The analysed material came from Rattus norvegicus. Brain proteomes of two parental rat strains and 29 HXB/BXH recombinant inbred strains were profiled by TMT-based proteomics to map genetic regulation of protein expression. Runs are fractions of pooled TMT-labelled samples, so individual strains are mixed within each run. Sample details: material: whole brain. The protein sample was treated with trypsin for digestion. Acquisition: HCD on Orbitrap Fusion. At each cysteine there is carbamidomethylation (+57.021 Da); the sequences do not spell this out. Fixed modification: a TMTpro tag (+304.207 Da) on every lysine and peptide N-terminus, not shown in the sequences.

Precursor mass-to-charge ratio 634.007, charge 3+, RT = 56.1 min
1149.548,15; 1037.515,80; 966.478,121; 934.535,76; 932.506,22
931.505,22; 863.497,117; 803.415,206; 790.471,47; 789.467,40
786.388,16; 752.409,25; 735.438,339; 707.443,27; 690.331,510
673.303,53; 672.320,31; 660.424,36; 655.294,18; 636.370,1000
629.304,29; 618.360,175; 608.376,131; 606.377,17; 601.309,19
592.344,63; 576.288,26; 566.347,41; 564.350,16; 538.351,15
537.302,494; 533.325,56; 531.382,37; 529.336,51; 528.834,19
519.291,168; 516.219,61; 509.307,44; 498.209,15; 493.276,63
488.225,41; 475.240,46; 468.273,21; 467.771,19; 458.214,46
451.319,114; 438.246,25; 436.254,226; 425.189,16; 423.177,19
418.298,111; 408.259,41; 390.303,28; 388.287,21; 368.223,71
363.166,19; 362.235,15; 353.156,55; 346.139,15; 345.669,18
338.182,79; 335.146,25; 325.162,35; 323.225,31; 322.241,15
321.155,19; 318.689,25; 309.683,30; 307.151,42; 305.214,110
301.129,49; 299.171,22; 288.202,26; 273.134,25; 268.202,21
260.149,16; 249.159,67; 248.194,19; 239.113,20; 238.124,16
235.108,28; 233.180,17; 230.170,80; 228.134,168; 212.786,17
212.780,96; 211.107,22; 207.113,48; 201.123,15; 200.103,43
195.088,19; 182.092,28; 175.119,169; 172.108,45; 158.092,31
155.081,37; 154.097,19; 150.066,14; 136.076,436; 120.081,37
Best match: MTVVQAYIGGTHYR
Estimated confidence: 99%
Close rivals: nothing close
Mods: only the fixed ones; Formula: C79[13C]7H135N21[15N]2O23S; Theoretical neutral mass: 1898.9997 Da; Share of listed intensity explained: 73%; Bond coverage: 12 of 13; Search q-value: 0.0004; Observed mass: 1898.999 Da
Assigned peaks:
175.119 → y1
338.182 → y2
475.240 → y3
238.124 → y3²⁺
576.288 → y4
690.331 → y6
345.669 → y6²⁺
803.415 → y7
966.478 → y8
1037.515 → y9
436.254 → b1
537.302 → b2
636.370 → b3
735.438 → b4
863.497 → b5
934.535 → b6
158.092 → y1-NH3
321.155 → y2-NH3
458.214 → y3-NH3
672.320 → y6-H2O
673.303 → y6-NH3
786.388 → y7-NH3
519.291 → b2-H2O
618.360 → b3-H2O
408.259 → a1
509.307 → a2
608.376 → a3
707.443 → a4
172.108 → internal QA-CO
200.103 → internal QA
201.123 → internal TV
207.113 → internal AY-CO
228.134 → internal VQ
235.108 → internal AY
239.113 → internal TH
273.134 → internal HY-CO
299.171 → internal VQA
301.129 → internal HY
353.156 → internal GGTH
363.166 → internal QAY
136.076 → imm(Y)
305.214 → cleaved tag